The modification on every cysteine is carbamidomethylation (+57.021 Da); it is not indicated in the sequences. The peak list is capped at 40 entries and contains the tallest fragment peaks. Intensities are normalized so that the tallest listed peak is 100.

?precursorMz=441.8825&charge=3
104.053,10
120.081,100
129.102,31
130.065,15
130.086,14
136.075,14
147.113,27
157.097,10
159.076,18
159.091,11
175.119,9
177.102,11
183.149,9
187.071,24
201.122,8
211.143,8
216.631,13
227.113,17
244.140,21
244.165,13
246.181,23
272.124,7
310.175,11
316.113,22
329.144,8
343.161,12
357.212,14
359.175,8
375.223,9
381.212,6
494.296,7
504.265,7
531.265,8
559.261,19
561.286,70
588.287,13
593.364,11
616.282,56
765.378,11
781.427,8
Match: SRWEGFGEEVK
Probability correct: 0.99
Modifications: none
Chemical formula: C59H86N16O19
Theoretical neutral mass: 1322.6255 Da
Intensity explained: 72%
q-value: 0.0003
Neutral mass: 1322.626 Da
Residues whose order the peaks leave open: S1-R2, W3-E4
Peaks accounted for:
147.113: y1
246.181: y2
375.223: y3
504.265: y4
561.286: y5
765.378: y7
244.140: b2
559.261: b4
616.282: b5
129.102: y1-H2O
130.086: y1-NH3
357.212: y3-H2O
227.113: b2-NH3
531.265: a4
588.287: a5
159.076: int. EG-CO
187.071: int. EG
316.113: int. GEE
120.081: F immonium
159.091: W immonium

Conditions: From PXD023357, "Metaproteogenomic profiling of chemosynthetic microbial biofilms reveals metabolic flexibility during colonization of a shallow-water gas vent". The sample: organism: microbial mat metagenome (Epsilon- and Gammaproteobacteria); material: filamentous microbial biofilm; setting: shallow-water marine gas vent, about 3 m depth; extract: total protein, Laemmli buffer and urea, in-gel trypsin digest; method: label-free nanoLC-MS/MS, C18, Q Exactive HF, data-dependent acquisition. The digest was prepared with trypsin.